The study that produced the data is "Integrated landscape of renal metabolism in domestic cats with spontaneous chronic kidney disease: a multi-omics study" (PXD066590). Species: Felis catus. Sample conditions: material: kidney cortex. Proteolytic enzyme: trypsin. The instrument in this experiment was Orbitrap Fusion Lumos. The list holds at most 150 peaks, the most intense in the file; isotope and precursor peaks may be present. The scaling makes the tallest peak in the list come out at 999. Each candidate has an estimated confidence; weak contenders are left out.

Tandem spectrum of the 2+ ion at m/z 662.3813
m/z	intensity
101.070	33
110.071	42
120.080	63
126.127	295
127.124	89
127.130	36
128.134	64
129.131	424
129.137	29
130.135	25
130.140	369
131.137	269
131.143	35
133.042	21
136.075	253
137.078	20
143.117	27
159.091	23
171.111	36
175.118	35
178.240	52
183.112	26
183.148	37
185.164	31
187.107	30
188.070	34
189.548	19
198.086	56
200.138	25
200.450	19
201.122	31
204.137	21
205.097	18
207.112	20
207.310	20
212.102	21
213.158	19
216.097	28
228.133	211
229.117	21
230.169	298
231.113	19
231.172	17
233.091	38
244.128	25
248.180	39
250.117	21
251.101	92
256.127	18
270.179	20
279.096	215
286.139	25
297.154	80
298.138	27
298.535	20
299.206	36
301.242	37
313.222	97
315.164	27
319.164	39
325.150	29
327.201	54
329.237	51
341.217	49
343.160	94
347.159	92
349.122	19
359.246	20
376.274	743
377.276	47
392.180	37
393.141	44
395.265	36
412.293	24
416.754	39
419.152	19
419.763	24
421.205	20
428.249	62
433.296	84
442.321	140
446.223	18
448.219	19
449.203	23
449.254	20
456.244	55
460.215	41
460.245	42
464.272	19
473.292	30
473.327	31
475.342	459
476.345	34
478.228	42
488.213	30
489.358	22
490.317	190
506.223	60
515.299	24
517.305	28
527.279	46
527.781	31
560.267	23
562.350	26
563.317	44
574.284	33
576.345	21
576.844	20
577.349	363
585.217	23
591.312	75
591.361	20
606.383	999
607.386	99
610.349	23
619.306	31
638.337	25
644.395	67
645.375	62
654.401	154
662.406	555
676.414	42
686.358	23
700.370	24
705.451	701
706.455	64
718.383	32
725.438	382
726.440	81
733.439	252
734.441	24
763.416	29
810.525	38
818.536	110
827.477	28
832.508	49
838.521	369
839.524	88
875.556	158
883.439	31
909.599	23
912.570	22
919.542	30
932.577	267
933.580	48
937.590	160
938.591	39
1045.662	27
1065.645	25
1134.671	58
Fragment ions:
reporter ion 126.127
reporter ion 127.124
reporter ion 127.130
reporter ion 128.134
reporter ion 129.131
reporter ion 129.137
reporter ion 130.135
reporter ion 130.140
reporter ion 131.137
reporter ion 131.143
imm(Y) 136.075
imm(Y) isotope 137.078
int. LG-CO 143.117
int. LG 171.111
int. LV-CO 185.164
int. DL-CO 201.122
int. LV 213.158
int. LGG 228.133
int. DL 229.117
intact tag 230.169
intact tag isotope 231.172
a2+ 251.101
int. GLV 270.179
b2+ 279.096
int. DLG 286.139
int. GGLV 327.201
int. LGGL 341.217
int. DLGG 343.160
y1-NH3+ 359.246
y1+ 376.274
y1+ isotope 377.276
b3+ 392.180
a4+ 421.205
b4+ 449.203
y2+ 475.342
y2+ isotope 476.345
a5+ 478.228
b5-H2O+ 488.213
b5+ 506.223
a6+ 591.312
y3+ 606.383
y3+ isotope 607.386
b6+ 619.306
b7-H2O+ 700.370
y4+ 705.451
y4+ isotope 706.455
y5+ 818.536
y6+ 875.556
y7+ 932.577
y7+ isotope 933.580
y8+ 1045.662
Putative peptide: YDLGGLVMVK[TMT6plex] 0.99
Chemical formula: C58[13C]4H103N12[15N]O16S
Theoretical neutral mass: 1322.7471 Da
Precursor error: +0.7 ppm
Share of listed intensity explained: 56%
Backbone bonds with an ion: 8 of 9
Protein: Nicotinate-nucleotide pyrophosphorylase [carboxylating] (QPRT, A0ABI8AAB2)
Position in protein: 167-176
Taxon: Felis catus
Order not fixed by the main ion series: Y1-D2